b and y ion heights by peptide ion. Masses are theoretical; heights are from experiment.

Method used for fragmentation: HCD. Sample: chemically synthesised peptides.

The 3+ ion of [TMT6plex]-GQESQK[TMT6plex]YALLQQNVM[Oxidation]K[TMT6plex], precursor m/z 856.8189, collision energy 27
1. 917.02 | 33 = b12++
2. 852.99 | 100 = b11++
3. 788.96 | 100 = b10++
4. 732.42 | 100 = b9++
5. 675.87 | 67 = b8++
6. 640.36 | 33 = b7++

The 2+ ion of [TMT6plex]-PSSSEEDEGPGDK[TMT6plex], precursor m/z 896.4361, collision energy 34
1. 1416.60 | 15 = b12+
2. 1291.59 | 3 = y10+
3. 1147.50 | 8 = b9+
4. 1090.47 | 14 = b8+
5. 1075.51 | 6 = y8+
6. 961.43 | 35 = b7+
7. 946.47 | 11 = y7+
8. 846.40 | 9 = b6+
9. 831.44 | 29 = y6+
10. 717.36 | 12 = b5+
11. 702.40 | 42 = y5+
12. 645.38 | 21 = y4+
13. 588.32 | 4 = b4+
14. 548.32 | 2 = y3+
15. 501.29 | 8 = b3+
16. 491.30 | 7 = y2+
17. 376.28 | 100 = y1+

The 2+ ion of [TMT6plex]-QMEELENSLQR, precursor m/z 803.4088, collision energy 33
1. 1431.70 | 15 = b10+
2. 1303.64 | 12 = b9+
3. 1248.59 | 52 = y10+
4. 1190.56 | 32 = b8+
5. 1117.55 | 32 = y9+
6. 1103.52 | 21 = b7+
7. 989.48 | 74 = b6+
8. 988.51 | 37 = y8+
9. 860.44 | 52 = b5+
10. 859.46 | 44 = y7+
11. 747.35 | 74 = b4+
12. 746.38 | 18 = y6+
13. 618.31 | 42 = b3+
14. 617.34 | 52 = y5+
15. 503.29 | 12 = y4+
16. 489.27 | 30 = b2+
17. 416.26 | 8 = y3+
18. 358.23 | 100 = b1+
19. 303.18 | 12 = y2+
20. 175.12 | 76 = y1+

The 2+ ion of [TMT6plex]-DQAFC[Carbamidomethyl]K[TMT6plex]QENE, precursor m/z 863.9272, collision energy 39
1. 1382.66 | 2 = y9+
2. 1254.60 | 3 = y8+
3. 1183.56 | 5 = y7+
4. 1036.49 | 6 = y6+
5. 876.46 | 6 = y5+
6. 851.39 | 11 = b5+
7. 790.40 | 3 = b9++
8. 733.38 | 4 = b8++
9. 691.36 | 21 = b4+
10. 668.86 | 6 = b7++
11. 604.83 | 6 = b6++
12. 544.29 | 41 = b3+
13. 473.26 | 52 = b2+
14. 345.20 | 100 = b1+
15. 262.10 | 2 = y2+
16. 148.06 | 1 = y1+

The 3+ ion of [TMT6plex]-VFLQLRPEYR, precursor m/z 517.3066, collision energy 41
1. 1221.67 | 3 = y9+
2. 833.46 | 2 = y6+
3. 830.53 | 8 = b5+
4. 720.38 | 2 = y5+
5. 717.45 | 30 = b4+
6. 688.40 | 5 = b9++
7. 611.34 | 17 = y9++
8. 606.87 | 28 = b8++
9. 589.39 | 52 = b3+
10. 564.28 | 74 = y4+
11. 542.35 | 4 = b7++
12. 537.81 | 4 = y8++
13. 493.82 | 12 = b6++
14. 481.26 | 2 = y7++
15. 476.31 | 94 = b2+
16. 467.22 | 8 = y3+
17. 417.24 | 4 = y6++
18. 360.69 | 2 = y5++
19. 338.18 | 100 = y2+
20. 329.24 | 56 = b1+
21. 282.64 | 6 = y4++
22. 175.12 | 67 = y1+

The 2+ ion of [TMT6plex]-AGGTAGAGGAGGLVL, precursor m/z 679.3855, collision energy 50
1. 1014.52 | 5 = b12+
2. 957.50 | 9 = b11+
3. 900.47 | 5 = b10+
4. 829.44 | 28 = b9+
5. 772.42 | 14 = b8+
6. 715.39 | 20 = b7+
7. 644.36 | 100 = b6+
8. 587.34 | 30 = b5+
9. 516.30 | 35 = b4+
10. 415.25 | 15 = b3+
11. 301.21 | 20 = b1+
12. 231.17 | 15 = y2+
13. 132.10 | 14 = y1+

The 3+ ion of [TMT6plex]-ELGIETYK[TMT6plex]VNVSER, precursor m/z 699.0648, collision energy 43
1. 1453.78 | 2 = y10+
2. 1324.74 | 1 = y9+
3. 1223.69 | 2 = y8+
4. 1060.63 | 2 = y7+
5. 1035.56 | 5 = b7+
6. 961.04 | 3 = b13++
7. 872.49 | 10 = b6+
8. 868.99 | 3 = y13++
9. 812.45 | 2 = y12++
10. 803.47 | 4 = b10++
11. 771.45 | 19 = b5+
12. 746.44 | 3 = b9++
13. 727.40 | 2 = y10++
14. 703.37 | 8 = y6+
15. 696.91 | 8 = b8++
16. 662.87 | 5 = y9++
17. 642.40 | 23 = b4+
18. 612.35 | 3 = y8++
19. 604.30 | 11 = y5+
20. 530.82 | 1 = y7++
21. 529.32 | 69 = b3+
22. 490.26 | 8 = y4+
23. 472.30 | 26 = b2+
24. 391.19 | 14 = y3+
25. 359.21 | 100 = b1+
26. 304.16 | 9 = y2+
27. 175.12 | 97 = y1+

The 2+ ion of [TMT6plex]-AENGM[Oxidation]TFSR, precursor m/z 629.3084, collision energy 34
1. 1083.50 | 12 = b8+
2. 996.47 | 16 = b7+
3. 957.41 | 9 = y8+
4. 849.40 | 27 = b6+
5. 828.37 | 17 = y7+
6. 748.35 | 22 = b5+
7. 601.31 | 23 = b4+
8. 544.29 | 17 = b3+
9. 510.27 | 21 = y4+
10. 430.25 | 57 = b2+
11. 409.22 | 47 = y3+
12. 301.21 | 42 = b1+
13. 262.15 | 13 = y2+
14. 175.12 | 100 = y1+

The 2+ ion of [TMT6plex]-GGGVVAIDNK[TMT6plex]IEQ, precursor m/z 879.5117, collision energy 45
1. 1012.56 | 7 = b9+
2. 975.53 | 2 = y6+
3. 898.52 | 21 = b8+
4. 860.50 | 5 = y5+
5. 783.49 | 9 = b7+
6. 746.46 | 3 = y4+
7. 685.41 | 4 = b10++
8. 670.41 | 48 = b6+
9. 599.37 | 66 = b5+
10. 500.30 | 100 = b4+
11. 401.23 | 84 = b3+
12. 344.21 | 20 = b2+
13. 287.19 | 26 = b1+
14. 147.08 | 3 = y1+